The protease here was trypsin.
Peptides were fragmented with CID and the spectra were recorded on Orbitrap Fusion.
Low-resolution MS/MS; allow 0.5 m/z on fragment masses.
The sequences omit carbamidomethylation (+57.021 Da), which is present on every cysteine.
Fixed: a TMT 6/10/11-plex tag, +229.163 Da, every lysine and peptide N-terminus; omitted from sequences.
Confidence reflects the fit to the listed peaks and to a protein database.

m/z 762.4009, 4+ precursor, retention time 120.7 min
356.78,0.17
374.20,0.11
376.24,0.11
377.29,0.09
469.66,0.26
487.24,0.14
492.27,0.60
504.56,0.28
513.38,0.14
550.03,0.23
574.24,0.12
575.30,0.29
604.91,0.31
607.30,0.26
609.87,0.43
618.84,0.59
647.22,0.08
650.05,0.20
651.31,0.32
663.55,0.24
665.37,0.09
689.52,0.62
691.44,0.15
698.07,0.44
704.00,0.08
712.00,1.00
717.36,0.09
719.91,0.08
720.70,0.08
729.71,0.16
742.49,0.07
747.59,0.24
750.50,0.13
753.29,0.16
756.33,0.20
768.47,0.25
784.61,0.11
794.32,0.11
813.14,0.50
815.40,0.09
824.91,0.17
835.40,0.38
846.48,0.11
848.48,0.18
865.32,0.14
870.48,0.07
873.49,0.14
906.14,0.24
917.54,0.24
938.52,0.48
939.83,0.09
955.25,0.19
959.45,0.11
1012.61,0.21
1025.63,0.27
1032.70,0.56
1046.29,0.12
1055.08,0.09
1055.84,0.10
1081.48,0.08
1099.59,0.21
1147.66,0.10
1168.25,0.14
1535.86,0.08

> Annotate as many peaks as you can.
mz,ion
376.24,y1
504.56,y2
575.30,y3
356.78,y4^2
938.52,y6
1025.63,y7
513.38,y7^2
651.31,y9^2
756.33,y11^2
813.14,y12^2
906.14,y13^2
665.37,b4
794.32,b5
1012.61,b7
1099.59,b8
618.84,b9^2
712.00,b10^2
1535.86,b11
768.47,b11^2
873.49,b13^2
955.25,b14^2
1055.08,b16^2
1168.25,b18^2
824.91,b19^3
747.59,y11-18^2
1081.48,b8-18
1046.29,b16-18^2
848.48,b6-17 or b20^3
865.32,b6 or b13-17^2

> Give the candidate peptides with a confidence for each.
SAYNEAFSHWIPIYISPEHAQK, 0.99

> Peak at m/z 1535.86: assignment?
You are looking at b11 at m/z 1535.86, which corresponds to the first 11 residues (SAYNEAFSHWI), charge 1+.

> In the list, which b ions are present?
b4, b5, b7, b8, b9, b10, b11, b13, b14, b16, b18 and b19.

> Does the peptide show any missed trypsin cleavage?
No.